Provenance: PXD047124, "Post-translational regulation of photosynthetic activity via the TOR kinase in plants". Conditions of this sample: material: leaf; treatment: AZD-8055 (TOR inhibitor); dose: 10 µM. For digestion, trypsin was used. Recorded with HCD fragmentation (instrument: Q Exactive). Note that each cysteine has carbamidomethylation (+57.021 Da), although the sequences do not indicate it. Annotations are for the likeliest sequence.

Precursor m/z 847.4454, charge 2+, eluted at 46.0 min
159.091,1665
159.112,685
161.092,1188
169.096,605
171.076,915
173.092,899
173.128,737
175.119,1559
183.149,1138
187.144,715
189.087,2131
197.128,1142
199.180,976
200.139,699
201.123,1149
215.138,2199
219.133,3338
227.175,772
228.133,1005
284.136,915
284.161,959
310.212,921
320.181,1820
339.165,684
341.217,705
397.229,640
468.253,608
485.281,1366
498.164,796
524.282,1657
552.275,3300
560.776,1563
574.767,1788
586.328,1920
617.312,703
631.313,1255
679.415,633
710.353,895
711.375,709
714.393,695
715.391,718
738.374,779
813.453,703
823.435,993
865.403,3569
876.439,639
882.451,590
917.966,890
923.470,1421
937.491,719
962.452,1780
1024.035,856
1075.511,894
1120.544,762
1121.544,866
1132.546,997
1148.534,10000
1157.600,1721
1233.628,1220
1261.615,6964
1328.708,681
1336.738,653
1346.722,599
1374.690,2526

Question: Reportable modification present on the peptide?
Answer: The answer is no.

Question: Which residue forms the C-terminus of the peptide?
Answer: The residue is leucine or isoleucine (L/I).

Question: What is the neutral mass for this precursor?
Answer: The expression (m/z − 1.00728) × 2 evaluates to 1692.876 Da.

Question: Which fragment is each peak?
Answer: 219.133 (y2) | 320.181 (y3) | 552.275 (b5) | 865.403 (b8) | 962.452 (b9) | 1148.534 (b10) | 574.767 (b10^2+) | 1261.615 (b11) | 631.313 (b11^2+) | 1374.690 (b12) | 738.374 (b13^2+) | 201.123 (y2-18) | 169.096 (b2-18) | 159.112 (a2) | 524.282 (a5) | 161.092 (int(TS-28)) | 171.076 (int(TS-18)) | 187.144 (int(LT-28)) | 189.087 (int(TS)) | 197.128 (int(LT-18)) | 199.180 (int(IL-28)) | 215.138 (int(LT)) | 227.175 (int(IL)) | 284.136 (int(PW)) | 159.091 (W immonium)

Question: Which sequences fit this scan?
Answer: SVDLHPSEPWILTSL (prob. 99%)

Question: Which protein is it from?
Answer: Coatomer subunit beta' (LOC104234605, A0A1U7XHT8, Nicotiana sylvestris), residues 20 to 34; number of other genes with the same peptide: 2.

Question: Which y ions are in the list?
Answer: y2 and y3.

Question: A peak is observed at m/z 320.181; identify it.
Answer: The peak at m/z 320.181 is the ion y3, which here means the last 3 residues (TSL), charge 1+.

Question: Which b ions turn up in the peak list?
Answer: b5, b8, b9, b10, b11, b12 and b13.